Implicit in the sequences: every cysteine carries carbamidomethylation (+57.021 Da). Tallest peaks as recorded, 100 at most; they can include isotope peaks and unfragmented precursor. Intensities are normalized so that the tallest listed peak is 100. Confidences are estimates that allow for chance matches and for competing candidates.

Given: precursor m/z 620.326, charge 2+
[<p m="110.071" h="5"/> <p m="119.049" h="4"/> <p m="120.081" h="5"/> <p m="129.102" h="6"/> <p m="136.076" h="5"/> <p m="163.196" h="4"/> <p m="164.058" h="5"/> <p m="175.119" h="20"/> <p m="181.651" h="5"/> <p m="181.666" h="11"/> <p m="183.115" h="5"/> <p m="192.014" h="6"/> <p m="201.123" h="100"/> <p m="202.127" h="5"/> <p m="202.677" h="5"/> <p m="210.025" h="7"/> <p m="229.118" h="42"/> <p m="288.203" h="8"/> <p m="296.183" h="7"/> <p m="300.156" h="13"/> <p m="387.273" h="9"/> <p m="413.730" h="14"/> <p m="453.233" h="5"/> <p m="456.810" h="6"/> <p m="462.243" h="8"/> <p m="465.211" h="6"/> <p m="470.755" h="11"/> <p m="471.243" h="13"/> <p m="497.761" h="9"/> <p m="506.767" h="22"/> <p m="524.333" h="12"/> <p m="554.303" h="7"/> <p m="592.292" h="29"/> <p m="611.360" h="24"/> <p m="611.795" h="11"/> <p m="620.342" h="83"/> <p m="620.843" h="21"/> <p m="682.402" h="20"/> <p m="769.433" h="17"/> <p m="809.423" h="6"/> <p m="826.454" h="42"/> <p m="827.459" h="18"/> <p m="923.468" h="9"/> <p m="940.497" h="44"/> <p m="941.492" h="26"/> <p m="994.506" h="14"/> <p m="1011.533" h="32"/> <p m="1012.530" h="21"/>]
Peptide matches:
1. DLANGSASHVLR (99%)
Formula: C51H86N18O18; Theoretical neutral mass: 1238.6367 Da; Bond coverage: 10 of 11; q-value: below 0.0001; Observed mass: 1238.637 Da; Order taken from the database: D1-L2
Annotated peaks: [(110.07, "H immonium"), (175.12, "y_1+"), (201.12, "a_2+"), (202.13, "a_2+ isotope"), (229.12, "b_2+"), (288.20, "y_2+"), (300.16, "b_3+"), (387.27, "y_3+"), (413.73, "y_8++"), (462.24, "y_9-NH3++"), (470.76, "y_9++"), (497.76, "y_10-NH3++"), (524.33, "y_4+"), (554.30, "y_11-NH3++"), (611.36, "y_5+"), (682.40, "y_6+"), (769.43, "y_7+"), (809.42, "y_8-NH3+"), (826.45, "y_8+"), (827.46, "y_8+ isotope"), (923.47, "y_9-NH3+"), (940.50, "y_9+"), (941.49, "y_9+ isotope"), (994.51, "y_10-NH3+"), (1011.53, "y_10+"), (1012.53, "y_10+ isotope")]

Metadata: The biological source of the sample is Mycobacterium tuberculosis H37Rv. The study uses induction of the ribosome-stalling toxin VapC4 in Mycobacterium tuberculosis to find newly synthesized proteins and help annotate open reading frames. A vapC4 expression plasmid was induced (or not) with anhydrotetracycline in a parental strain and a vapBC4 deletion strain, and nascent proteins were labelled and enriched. The protease used was trypsin. MS used: Orbitrap Eclipse.